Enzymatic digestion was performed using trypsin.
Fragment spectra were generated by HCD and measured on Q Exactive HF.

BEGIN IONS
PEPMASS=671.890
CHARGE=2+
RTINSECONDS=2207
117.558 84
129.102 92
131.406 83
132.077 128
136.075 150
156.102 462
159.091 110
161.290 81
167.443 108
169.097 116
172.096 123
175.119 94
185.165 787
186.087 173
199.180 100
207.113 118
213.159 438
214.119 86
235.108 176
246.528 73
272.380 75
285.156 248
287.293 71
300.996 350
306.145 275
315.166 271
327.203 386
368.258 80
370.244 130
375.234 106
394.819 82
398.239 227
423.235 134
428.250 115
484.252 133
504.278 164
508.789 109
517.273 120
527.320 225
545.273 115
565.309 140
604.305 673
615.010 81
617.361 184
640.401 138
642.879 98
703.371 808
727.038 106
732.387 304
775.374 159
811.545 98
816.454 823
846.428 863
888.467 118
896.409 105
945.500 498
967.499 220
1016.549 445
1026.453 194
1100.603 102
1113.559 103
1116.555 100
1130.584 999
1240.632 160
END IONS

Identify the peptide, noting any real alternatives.
LVNK(+72.02)LVSSTGPR
P(correct): 90%
Could also be: none close

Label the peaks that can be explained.
  816.454 y(8)
  703.371 y(7)
  185.165 a(2)
  604.305 y(6)
  213.159 b(2)
  327.203 b(3)
  527.320 b(4)
  640.401 b(5)
  517.273 y(5)
  428.250 int NK(+72.02)L
  508.789 y(9)²⁺
  175.119 y(1)

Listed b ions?
b2, b3, b4 and b5.

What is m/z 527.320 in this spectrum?
The ion at m/z 527.320 is b(4), corresponding to the first 4 residues (LVNK), charge 1+.

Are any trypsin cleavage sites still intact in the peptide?
No missed sites.

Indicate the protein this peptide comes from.
Cytoplasmic aconitate hydratase (LOC113203645, A0A9C6X973, Frankliniella occidentalis), residues 729 to 740 (other genes whose proteins hold it: 1).